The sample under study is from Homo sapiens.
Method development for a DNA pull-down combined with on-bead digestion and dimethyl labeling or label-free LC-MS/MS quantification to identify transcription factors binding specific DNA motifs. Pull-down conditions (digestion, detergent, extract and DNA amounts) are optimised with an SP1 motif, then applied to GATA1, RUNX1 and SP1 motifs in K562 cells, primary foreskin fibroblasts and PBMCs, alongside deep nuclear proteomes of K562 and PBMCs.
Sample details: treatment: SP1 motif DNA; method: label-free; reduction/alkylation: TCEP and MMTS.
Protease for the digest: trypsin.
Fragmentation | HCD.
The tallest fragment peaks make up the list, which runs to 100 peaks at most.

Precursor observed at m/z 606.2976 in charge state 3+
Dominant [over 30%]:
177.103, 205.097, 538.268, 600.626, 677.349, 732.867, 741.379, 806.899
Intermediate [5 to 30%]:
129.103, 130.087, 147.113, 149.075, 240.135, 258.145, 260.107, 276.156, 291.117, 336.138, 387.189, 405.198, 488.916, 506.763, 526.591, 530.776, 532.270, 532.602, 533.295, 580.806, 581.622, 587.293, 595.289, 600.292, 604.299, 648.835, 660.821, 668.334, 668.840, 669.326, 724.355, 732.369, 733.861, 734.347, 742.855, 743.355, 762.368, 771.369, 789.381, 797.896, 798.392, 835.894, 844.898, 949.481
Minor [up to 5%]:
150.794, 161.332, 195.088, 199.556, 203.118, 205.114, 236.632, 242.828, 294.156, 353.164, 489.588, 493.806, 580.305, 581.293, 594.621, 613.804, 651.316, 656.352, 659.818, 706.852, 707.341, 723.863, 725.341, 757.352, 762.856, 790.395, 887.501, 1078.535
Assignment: GFMQGHVNRQEKEEK
Probability: 0.99
Modifications: none
Assigned peaks: y1 (147.113), y2 (276.156), y3 (405.198), y4 (533.295), y6 (790.395), y8++ (530.776), y9++ (580.305), y10++ (648.835), y11++ (677.349), y12++ (741.379), y13++ (806.899), y13+++ (538.268), y14+++ (587.293), b2 (205.097), b3 (336.138), b7 (757.352), b12++ (706.852), b13++ (771.369), b14++ (835.894), y1-H2O (129.103), y1-NH3 (130.087), y2-H2O (258.145), y3-H2O (387.189), y11-NH3++ (668.840), y12-H2O++ (732.369), y12-NH3++ (732.867), y13-H2O++ (797.896), y13-NH3++ (798.392), b13-H2O++ (762.368), b13-NH3++ (762.856), a2 (177.103), p-H2O+++ (600.292), p-NH3+++ (600.626), internal GH (195.088), internal MQ (260.107), internal GHV (294.156), y9++ iso1 (580.806)